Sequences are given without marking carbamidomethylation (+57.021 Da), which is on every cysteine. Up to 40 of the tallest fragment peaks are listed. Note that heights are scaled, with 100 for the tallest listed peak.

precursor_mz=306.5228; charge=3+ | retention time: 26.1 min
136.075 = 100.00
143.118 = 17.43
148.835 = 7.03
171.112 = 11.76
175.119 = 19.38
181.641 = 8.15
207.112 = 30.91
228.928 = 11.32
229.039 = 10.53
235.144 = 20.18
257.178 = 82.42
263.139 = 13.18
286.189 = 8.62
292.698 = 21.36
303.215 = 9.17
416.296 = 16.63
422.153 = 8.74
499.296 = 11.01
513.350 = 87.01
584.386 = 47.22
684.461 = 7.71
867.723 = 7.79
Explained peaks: 136.075 imm(Y), 513.350 y4+, 257.178 y4++, 584.386 y5+, 207.112 a2+, 292.698 y5++, 235.144 YV-CO internal, 175.119 y1+, 143.118 VA-CO internal, 416.296 y3+, 263.139 YV internal, 171.112 VA internal, 303.215 y2+, 286.189 y2-NH3+
Interpretation: AYVAPLKR
Match confidence: confident, 99%
Also possible: none
Chemical formula: C43H72N12O10; Theoretical neutral mass: 916.5494 Da; Precursor error: -3.1 ppm; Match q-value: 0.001; Protein match: Kelch-like protein 22 (KLHL22, Q53GT1); Specificity: one end was not made by the enzyme

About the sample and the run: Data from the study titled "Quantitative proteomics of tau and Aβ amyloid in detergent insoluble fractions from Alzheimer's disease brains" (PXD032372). Sample source (organism): Homo sapiens. The protease used was trypsin. Which instrument and fragmentation? Orbitrap Eclipse and HCD.